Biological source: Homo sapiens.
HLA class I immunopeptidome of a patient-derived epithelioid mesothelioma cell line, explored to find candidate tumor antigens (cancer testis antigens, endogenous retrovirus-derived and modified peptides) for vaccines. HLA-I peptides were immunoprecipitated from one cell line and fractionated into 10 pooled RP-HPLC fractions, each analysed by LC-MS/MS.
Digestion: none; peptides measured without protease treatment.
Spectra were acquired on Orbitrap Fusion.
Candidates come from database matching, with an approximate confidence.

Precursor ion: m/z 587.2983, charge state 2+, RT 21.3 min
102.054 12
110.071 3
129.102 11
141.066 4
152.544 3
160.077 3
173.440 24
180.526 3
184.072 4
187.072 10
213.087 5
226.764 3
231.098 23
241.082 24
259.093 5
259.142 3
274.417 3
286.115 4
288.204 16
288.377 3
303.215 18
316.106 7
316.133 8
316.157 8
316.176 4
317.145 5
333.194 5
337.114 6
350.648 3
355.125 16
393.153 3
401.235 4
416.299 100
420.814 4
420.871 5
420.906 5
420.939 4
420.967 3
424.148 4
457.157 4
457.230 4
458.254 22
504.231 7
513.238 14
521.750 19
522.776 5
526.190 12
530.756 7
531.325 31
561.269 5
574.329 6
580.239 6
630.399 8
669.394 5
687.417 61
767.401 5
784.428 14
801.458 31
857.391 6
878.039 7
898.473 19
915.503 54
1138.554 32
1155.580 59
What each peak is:
y(2) +RI	288.204
y(3) +K	416.299
y(4) +D	531.325
y(5) +V	630.399
y(6) +G	687.417
y(7) +N	801.458
y(7)^2	401.235
y(8) +N	915.503
y(8)^2	458.254
y(9)^2 +E	522.776
b(2) +EE	259.093
b(9)^2	521.750
y(7)-NH3	784.428
y(8)-NH3	898.473
b(2)-H2O	241.082
b(3)-H2O	355.125
b(5)-H2O	526.190
b(9)-NH3^2	513.238
a(1)	102.054
a(2)	231.098
internal-NNG	286.115
Putative peptide: EENNGVDKRI
Reliability: 0.99
Modified residues: none | Formula: C47H80N16O19 | Theoretical neutral mass: 1172.5786 Da | Mass error: +3.0 ppm | Intensity explained: 60% | Bond coverage: 9 of 9 | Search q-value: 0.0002 | From protein: Neutral amino acid transporter A (SLC1A4, P43007) | Protein positions: 357-366 | Order not fixed by the main ion series: none